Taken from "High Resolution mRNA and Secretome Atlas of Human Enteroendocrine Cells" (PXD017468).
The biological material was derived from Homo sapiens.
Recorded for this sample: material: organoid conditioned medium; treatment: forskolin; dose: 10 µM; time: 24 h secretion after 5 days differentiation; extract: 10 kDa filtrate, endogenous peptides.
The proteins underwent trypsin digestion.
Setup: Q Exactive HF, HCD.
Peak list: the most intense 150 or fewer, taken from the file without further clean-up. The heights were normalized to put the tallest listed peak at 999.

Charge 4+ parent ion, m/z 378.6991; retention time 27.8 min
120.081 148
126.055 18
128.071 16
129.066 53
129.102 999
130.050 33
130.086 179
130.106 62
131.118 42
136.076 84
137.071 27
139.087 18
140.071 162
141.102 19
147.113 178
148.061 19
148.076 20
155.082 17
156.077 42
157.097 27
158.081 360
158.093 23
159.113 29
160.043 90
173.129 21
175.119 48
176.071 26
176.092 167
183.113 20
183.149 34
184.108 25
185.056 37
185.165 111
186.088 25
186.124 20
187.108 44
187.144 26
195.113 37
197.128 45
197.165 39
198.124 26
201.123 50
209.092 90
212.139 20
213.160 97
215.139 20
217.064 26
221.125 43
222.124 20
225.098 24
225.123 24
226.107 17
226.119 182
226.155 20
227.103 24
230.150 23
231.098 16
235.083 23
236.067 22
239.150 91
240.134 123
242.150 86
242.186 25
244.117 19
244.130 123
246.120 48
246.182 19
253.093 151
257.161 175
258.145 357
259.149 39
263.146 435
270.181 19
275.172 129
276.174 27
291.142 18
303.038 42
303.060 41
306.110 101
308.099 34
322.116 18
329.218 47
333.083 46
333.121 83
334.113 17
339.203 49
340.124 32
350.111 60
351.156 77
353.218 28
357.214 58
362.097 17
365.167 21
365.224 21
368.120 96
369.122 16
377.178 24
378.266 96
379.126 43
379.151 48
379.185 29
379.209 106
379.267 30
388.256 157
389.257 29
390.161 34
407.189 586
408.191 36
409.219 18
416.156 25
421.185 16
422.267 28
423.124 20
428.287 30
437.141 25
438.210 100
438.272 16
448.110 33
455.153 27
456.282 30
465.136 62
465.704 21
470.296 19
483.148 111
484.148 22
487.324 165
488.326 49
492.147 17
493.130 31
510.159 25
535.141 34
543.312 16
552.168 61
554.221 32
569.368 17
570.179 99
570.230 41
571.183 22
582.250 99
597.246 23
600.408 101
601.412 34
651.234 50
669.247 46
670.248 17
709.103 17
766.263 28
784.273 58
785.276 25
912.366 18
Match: DDHDSVDKIVIQK (prob. 0.98)
Molecular formula: C64H106N18O24 | Precursor error: +3.0 ppm | Share of listed intensity explained: 37% | Backbone bonds with an ion: 10 of 12 | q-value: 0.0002 | Neutral mass: 1510.767 Da | Specificity: one end was not made by the enzyme | Residues whose order the peaks leave open: D1-H3
Peaks accounted for:
- 147.113: y1
- 275.172: y2
- 388.256: y3
- 487.324: y4
- 600.408: y5
- 422.267: y7 2+
- 368.120: b3
- 483.148: b4
- 570.179: b5
- 669.247: b6
- 784.273: b7
- 912.366: b8
- 129.102: y1-H2O
- 130.086: y1-NH3
- 257.161: y2-H2O
- 258.145: y2-NH3
- 470.296: y4-NH3
- 350.111: b3-H2O
- 465.136: b4-H2O
- 552.168: b5-H2O
- 651.234: b6-H2O
- 766.263: b7-H2O
- 340.124: a3
- 455.153: a4
- 357.214: int(DKI)
- 456.282: int(VDKI)
- 130.106: y1-H2O iso1
- 259.149: y2-NH3 iso1
- 276.174: y2 iso1
- 369.122: b3 iso1
- 389.257: y3 iso1
- 484.148: b4 iso1
- 488.326: y4 iso1
- 571.183: b5 iso1
- 601.412: y5 iso1
- 670.248: b6 iso1
- 785.276: b7 iso1